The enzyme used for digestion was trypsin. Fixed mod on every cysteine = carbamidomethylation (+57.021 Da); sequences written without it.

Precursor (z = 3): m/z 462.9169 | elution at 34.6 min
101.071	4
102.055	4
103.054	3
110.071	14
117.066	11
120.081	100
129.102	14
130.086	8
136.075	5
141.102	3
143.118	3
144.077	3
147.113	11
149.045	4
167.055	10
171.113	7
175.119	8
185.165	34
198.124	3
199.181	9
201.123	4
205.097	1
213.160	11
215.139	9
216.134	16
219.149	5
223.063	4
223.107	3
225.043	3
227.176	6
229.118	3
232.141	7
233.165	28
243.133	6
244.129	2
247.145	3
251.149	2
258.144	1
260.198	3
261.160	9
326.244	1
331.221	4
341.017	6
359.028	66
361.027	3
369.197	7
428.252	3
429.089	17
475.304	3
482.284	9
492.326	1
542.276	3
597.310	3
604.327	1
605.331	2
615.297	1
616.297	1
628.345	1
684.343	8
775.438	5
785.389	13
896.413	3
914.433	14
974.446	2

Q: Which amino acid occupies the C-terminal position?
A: Arginine, i.e. R.

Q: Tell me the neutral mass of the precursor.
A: Evaluating 3 × (m/z − 1.00728) gives 1385.729 Da.

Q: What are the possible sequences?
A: IVFLETSDIHGR
How sure: firm

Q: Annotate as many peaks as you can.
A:
imm(E): 102.055
imm(H): 110.071
imm(F): 120.081
y1: 175.119
a2: 185.165
internal-DI-CO: 201.123
b2: 213.160
internal-LE-CO: 215.139
internal-VF-CO: 219.149
internal-DI: 229.118
y2: 232.141
internal-FL-CO: 233.165
internal-LE: 243.133
internal-VF: 247.145
internal-IH: 251.149
internal-FL: 261.160
y3: 369.197
y4: 482.284
y5: 597.310
y6: 684.343
y7: 785.389
y8: 914.433

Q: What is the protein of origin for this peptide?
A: Bifunctional metallophosphatase/5'-nucleotidase (ECC12_03150, A0A438PVK6, Helicobacter pylori), residues 23 to 34; the same sequence is also encoded elsewhere (other genes: 34).

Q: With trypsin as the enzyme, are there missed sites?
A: No, none.

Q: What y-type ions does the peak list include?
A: y1, y2, y3, y4, y5, y6, y7 and y8.